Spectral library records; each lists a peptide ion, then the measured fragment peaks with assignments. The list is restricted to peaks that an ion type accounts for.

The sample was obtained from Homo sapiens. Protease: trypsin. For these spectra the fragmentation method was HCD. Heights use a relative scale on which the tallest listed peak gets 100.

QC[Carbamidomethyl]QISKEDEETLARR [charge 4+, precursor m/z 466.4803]
101.071[25] a(1); 102.055[17] E immonium; 112.087[3] R-NH3 immonium; 133.043[10] C(cam) immonium; 175.119[27] y(1); 183.112[3] internal IS-H2O; 198.124[4] internal SK-H2O; 201.122[12] internal IS;
216.134[16] internal SK; 258.172[3] y(4)^2+; 271.085[3] b(2)-H2O; 272.069[37] b(2)-NH3; 289.096[11] b(2); 308.696[22] y(5)^2+; 373.219[19] y(6)^2+; 385.233[12] y(3)-NH3;
399.142[23] b(3)-H2O; 400.127[33] b(3)-NH3; 416.217[10] y(10)^3+; 437.740[41] y(7)^2+; 445.226[64] y(11)^3+; 461.977[82] precursor-H2O^4+; 462.227[84] precursor-NH3^4+; 482.922[19] y(12)^3+;
495.253[48] y(8)^2+; 512.226[8] b(4)-H2O; 513.215[8] b(4)-NH3; 525.606[3] y(13)^3+; 550.768[25] y(9)-H2O^2+; 559.773[100] y(9)^2+; 578.950[19] y(14)^3+; 599.358[7] y(5)-NH3;
623.820[33] y(10)^2+; 658.331[11] y(11)-H2O^2+; 667.336[78] y(11)^2+; 723.875[15] y(12)^2+
Confidence in the match: 0.99

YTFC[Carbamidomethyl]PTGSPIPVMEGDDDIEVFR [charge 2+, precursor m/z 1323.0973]
120.081[10] F immonium; 133.043[4] C(cam) immonium; 136.075[4] Y immonium; 175.119[8] y(1); 237.123[4] a(2); 247.106[7] b(2)-H2O; 256.128[2] internal PTG; 265.117[7] b(2);
280.109[2] internal FC[Carbamidomethyl]-CO; 308.105[7] internal FC[Carbamidomethyl]; 322.187[9] y(2); 341.126[3] internal C[Carbamidomethyl]PT-H2O; 343.159[9] internal PTGS; 359.136[4] internal C[Carbamidomethyl]PT; 394.174[15] b(3)-H2O; 409.151[5] internal TFC[Carbamidomethyl];
412.186[5] b(3); 416.162[1] internal C[Carbamidomethyl]PTG; 421.256[6] y(3); 440.211[2] internal PTGSP; 544.219[6] a(4); 550.296[9] y(4); 553.297[16] internal PTGSPI; 554.205[3] b(4)-H2O;
572.215[13] b(4); 663.379[12] y(5); 752.303[5] b(6)-H2O; 761.345[5] y(13)^2+; 770.314[4] b(6); 778.409[9] y(6); 809.325[2] b(7)-H2O; 827.328[5] b(7);
866.413[3] y(15)^2+; 886.374[6] a(8); 893.435[10] y(7); 896.358[14] b(8)-H2O; 914.364[13] b(8); 1011.431[2] b(9); 1028.477[3] y(19)-H2O^2+; 1037.495[19] y(19)^2+;
1037.993[30] y(19)^2+ iso1; 1065.480[19] y(9); 1106.487[12] b(10)-H2O; 1117.511[8] y(20)^2+; 1124.507[18] b(10); 1182.516[1] y(21)-NH3^2+; 1194.520[13] y(10); 1314.077[2] precursor-H2O^2+;
1314.575[4] precursor-NH3^2+; 1320.619[1] b(12); 1325.564[21] y(11); 1424.621[3] y(12); 1503.655[2] y(13)-H2O; 1521.686[100] y(13); 1634.752[3] y(14); 1731.822[55] y(15);
1818.871[8] y(16); 1875.894[9] y(17); 2056.928[1] y(19)-NH3; 2073.985[19] y(19)
Confidence in the match: 0.99

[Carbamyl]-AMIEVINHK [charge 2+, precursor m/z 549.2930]
129.102[20] y(1)-H2O; 130.087[11] y(1)-NH3; 147.113[23] y(1); 201.124[7] internal EV-CO; 215.139[30] internal IE-CO; 217.137[38] internal MI-CO; 218.096[21] a(2); 224.114[10] internal NH-CO;
225.124[5] internal IE-H2O; 229.119[6] internal EV; 243.134[36] internal IE; 245.132[10] internal MI; 246.091[80] b(2); 252.110[19] internal NH; 266.161[25] y(2)-H2O; 284.172[51] y(2);
331.182[7] a(3); 342.202[11] internal IEV; 359.176[24] b(3); 361.205[6] y(6)-H2O^2+; 365.194[11] internal INH; 374.175[9] internal MIE; 381.189[22] y(3)-NH3; 398.215[52] y(3);
426.754[6] y(7)^2+; 456.248[5] internal EVIN; 464.264[5] internal VINH; 488.219[15] b(4); 494.272[9] y(4)-NH3; 511.300[51] y(4); 593.346[9] y(5)-NH3; 610.369[51] y(5);
721.401[30] y(6)-H2O; 722.388[19] y(6)-NH3; 739.411[100] y(6); 834.488[7] y(7)-H2O; 835.469[11] y(7)-NH3; 852.496[43] y(7); 983.534[9] y(8)
Confidence in the match: 0.99

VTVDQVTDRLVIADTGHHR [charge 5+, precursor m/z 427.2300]
110.072[54] H immonium; 173.129[100] a(2); 175.119[79] y(1); 183.113[34] b(2)-H2O; 201.124[70] b(2); 282.182[35] b(3)-H2O; 295.151[7] y(2)-NH3; 312.179[50] y(2);
343.162[19] internal VDQ; 373.183[17] internal TDR; 397.209[13] b(4)-H2O; 415.219[27] b(4); 444.208[10] internal TVDQ; 449.238[26] y(3); 486.269[17] internal TDRL; 506.259[50] y(4);
525.270[17] b(5)-H2O; 543.278[22] b(5); 607.306[58] y(5); 722.333[48] y(6); 793.372[48] y(7); 906.458[12] y(8)
Confidence in the match: 0.99

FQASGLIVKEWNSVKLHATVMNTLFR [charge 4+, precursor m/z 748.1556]
120.081[100] F immonium; 121.082[8] F immonium iso1; 175.118[5] y(1); 228.168[4] internal VK; 248.136[4] a(2); 258.144[6] internal KE; 259.107[25] b(2)-NH3; 276.133[66] b(2);
329.181[12] internal NTL; 347.171[15] b(3); 371.227[6] internal SGLI; 470.293[4] internal IVKE; 595.309[12] y(10)^2+; 650.360[12] y(5); 651.846[4] y(11)^2+; 707.383[10] y(12)-NH3^2+;
715.895[6] y(12)^2+; 716.396[7] y(12)^2+ iso1; 725.388[7] y(18)^3+; 758.408[7] y(19)^3+; 765.428[3] y(13)^2+; 796.104[5] y(20)^3+; 808.950[5] y(14)^2+; 833.799[3] y(21)^3+;
852.805[13] y(22)^3+; 857.452[3] y(15)-NH3^2+; 865.971[9] y(15)^2+; 880.469[15] y(7); 881.817[26] y(23)^3+; 905.496[99] y(24)^3+; 927.521[3] b(9)-NH3; 948.179[4] y(25)^3+;
959.015[12] y(16)^2+; 981.516[27] y(8); 1023.531[20] y(17)^2+; 1052.550[29] y(9); 1087.576[21] y(18)^2+; 1137.109[18] y(19)^2+; 1189.611[21] y(10); 1193.654[7] y(20)^2+;
1284.689[4] y(11)-H2O; 1302.691[9] y(11); 1430.794[4] y(12)
Confidence in the match: 0.99

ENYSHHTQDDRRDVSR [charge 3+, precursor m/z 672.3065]
110.072[46] H immonium; 112.087[10] R-NH3 immonium; 136.076[42] Y immonium; 157.109[27] y(1)-H2O; 158.093[6] y(1)-NH3; 175.119[53] y(1); 197.104[5] internal SH-CO; 216.098[12] a(2);
225.098[9] internal SH; 226.082[43] b(2)-H2O; 227.066[7] b(2)-NH3; 239.114[6] internal HT; 244.093[67] b(2); 262.151[6] y(2); 275.125[8] internal HH; 343.209[5] y(3)-H2O;
361.220[80] y(3); 386.217[18] y(6)-NH3^2+; 389.145[12] b(3)-H2O; 394.728[54] y(6)^2+; 407.157[14] b(3); 443.236[16] y(7)-H2O^2+; 443.734[18] y(7)-H2O^2+ iso1; 452.242[28] y(7)^2+;
459.221[12] y(4)-NH3; 476.179[8] b(4)-H2O; 476.246[36] y(4); 482.201[11] internal HTQD; 603.253[15] a(5); 613.237[28] b(5)-H2O; 615.800[11] y(10)-NH3^2+; 624.310[10] y(10)^2+;
629.294[7] y(15)^3+; 631.248[20] b(5); 632.349[13] y(5); 666.305[100] precursor-H2O^3+; 683.831[18] y(11)-H2O^2+; 684.331[22] y(11)-NH3^2+; 692.839[14] y(11)^2+; 740.313[10] a(6);
750.292[10] b(6)-H2O; 752.364[8] y(12)-H2O^2+; 752.858[12] y(12)-NH3^2+; 761.368[9] y(12)^2+; 768.306[22] b(6); 795.876[11] y(13)-H2O^2+; 796.376[15] y(13)-NH3^2+; 804.882[10] y(13)^2+;
818.847[6] b(13)-H2O^2+; 819.352[10] b(13)-H2O^2+ iso1; 827.849[10] b(13)^2+; 828.355[14] b(13)^2+ iso1; 869.350[12] b(7); 877.406[5] y(14)-H2O^2+; 877.908[10] y(14)-NH3^2+; 886.419[6] y(14)^2+;
911.902[7] b(15)-H2O^2+; 1094.432[23] b(9)-H2O; 1112.441[44] b(9); 1209.459[20] b(10)-H2O; 1227.468[37] b(10)
Confidence in the match: 0.99